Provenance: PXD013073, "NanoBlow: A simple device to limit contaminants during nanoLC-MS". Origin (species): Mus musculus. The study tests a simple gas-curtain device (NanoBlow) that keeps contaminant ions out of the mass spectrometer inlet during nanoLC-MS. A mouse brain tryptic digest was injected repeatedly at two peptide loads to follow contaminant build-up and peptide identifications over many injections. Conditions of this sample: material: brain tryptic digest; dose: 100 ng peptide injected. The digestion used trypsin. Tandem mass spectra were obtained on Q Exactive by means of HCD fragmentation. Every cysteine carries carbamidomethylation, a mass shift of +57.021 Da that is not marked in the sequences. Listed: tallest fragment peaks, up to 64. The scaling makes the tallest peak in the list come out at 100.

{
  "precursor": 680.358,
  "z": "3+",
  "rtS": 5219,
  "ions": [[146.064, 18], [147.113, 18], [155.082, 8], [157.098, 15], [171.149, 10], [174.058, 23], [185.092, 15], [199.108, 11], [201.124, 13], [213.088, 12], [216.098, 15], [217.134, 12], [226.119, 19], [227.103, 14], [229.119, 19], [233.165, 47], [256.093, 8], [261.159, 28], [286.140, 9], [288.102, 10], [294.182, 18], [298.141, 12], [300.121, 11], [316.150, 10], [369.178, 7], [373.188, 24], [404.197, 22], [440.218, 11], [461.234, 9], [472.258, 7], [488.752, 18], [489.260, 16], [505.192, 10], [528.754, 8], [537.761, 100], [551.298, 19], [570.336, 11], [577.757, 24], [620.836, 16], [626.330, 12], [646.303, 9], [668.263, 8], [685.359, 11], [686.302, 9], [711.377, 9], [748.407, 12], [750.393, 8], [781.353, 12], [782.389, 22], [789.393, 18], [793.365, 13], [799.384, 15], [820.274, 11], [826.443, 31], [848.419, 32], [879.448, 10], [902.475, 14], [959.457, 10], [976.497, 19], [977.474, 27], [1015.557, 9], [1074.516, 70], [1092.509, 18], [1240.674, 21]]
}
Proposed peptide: SPDTGLDLPQLLYHVENK
P(correct): 99%
PTMs: none; Formula: C91H143N23O30; Monoisotopic mass: 2038.0371 Da; Explained intensity: 22%; Bond coverage: 12 of 17; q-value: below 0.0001; Protein match: Inositol polyphosphate 1-phosphatase (Inpp1, P49442); Location: 338-355; Protein's organism: Mus musculus; Precursor neutral mass: 2038.052 Da
Annotation:
- y1, 147.113
- a2, 157.098
- b2, 185.092
- y2, 261.159
- GLD internal, 286.140
- b3, 300.121
- y4, 489.260
- y10²⁺, 620.836
- y5, 626.330
- b7, 686.302
- y6, 789.393
- b8, 799.384
- y7, 902.475
- y17²⁺, 976.497
- y8, 1015.557
- y10, 1240.674